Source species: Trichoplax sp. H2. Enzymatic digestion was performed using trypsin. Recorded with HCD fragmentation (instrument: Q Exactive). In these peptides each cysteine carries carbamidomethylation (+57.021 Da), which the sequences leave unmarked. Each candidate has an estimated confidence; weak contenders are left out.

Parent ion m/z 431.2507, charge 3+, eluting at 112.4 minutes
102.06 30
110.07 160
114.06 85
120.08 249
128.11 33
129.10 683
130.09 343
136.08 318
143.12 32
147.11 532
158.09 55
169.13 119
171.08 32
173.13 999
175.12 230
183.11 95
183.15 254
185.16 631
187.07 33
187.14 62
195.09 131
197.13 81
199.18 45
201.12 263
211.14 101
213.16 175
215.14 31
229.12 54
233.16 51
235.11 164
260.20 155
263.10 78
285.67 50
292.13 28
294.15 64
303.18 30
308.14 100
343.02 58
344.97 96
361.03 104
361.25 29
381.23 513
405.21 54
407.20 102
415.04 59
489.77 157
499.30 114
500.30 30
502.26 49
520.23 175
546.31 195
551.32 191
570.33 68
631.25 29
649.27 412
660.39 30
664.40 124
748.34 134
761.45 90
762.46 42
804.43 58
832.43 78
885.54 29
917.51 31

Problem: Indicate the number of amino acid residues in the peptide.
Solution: It contains 12 residues.

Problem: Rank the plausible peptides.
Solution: (+42.01)-AGHVPKDALTIK (prob. 95%)

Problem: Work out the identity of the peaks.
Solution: 110.07 immonium H, 114.06 b1, 129.10 y1-H2O, 130.09 y1-NH3, 147.11 y1, 171.08 b2, 260.20 y2, 308.14 b3, 361.25 y3, 407.20 b4, 660.39 y6, 885.54 y8